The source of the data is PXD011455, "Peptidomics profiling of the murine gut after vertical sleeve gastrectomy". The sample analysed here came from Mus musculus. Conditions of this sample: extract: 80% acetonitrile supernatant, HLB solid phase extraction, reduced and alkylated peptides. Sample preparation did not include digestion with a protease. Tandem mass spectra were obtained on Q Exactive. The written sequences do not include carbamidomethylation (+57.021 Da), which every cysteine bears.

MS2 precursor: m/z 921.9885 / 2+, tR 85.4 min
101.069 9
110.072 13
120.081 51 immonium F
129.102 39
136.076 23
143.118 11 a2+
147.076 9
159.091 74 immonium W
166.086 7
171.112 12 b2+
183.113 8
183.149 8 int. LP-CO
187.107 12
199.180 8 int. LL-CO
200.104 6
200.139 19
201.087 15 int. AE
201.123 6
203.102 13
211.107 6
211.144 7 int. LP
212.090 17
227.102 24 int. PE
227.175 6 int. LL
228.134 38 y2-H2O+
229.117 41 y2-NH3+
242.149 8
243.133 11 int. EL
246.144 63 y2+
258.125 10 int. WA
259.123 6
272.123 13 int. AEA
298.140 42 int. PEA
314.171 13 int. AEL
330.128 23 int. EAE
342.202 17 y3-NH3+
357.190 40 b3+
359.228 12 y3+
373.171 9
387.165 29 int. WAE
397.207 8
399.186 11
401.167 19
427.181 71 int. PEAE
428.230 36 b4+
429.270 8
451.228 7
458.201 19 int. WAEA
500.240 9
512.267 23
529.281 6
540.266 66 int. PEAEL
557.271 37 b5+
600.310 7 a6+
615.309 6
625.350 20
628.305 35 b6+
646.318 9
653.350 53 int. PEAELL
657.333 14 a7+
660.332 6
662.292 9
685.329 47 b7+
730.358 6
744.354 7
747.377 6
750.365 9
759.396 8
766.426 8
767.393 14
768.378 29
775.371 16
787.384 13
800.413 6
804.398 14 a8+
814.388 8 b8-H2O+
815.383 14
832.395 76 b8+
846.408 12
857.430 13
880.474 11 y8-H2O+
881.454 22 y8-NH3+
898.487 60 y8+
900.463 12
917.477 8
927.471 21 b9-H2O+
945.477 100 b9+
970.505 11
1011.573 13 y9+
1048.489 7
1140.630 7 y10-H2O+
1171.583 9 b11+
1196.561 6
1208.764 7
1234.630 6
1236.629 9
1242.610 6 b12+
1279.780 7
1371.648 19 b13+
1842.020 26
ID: AVWAEAGFLPEAELLNL
Reliability: 99%
Modified residues: none; Chemical formula: C87H131N19O25; Calculated monoisotopic mass: 1841.9564 Da; Explained intensity: 68%; Cleavages seen: 13 of 16; Source protein: Transketolase (Tkt, P40142); Residues: 84-100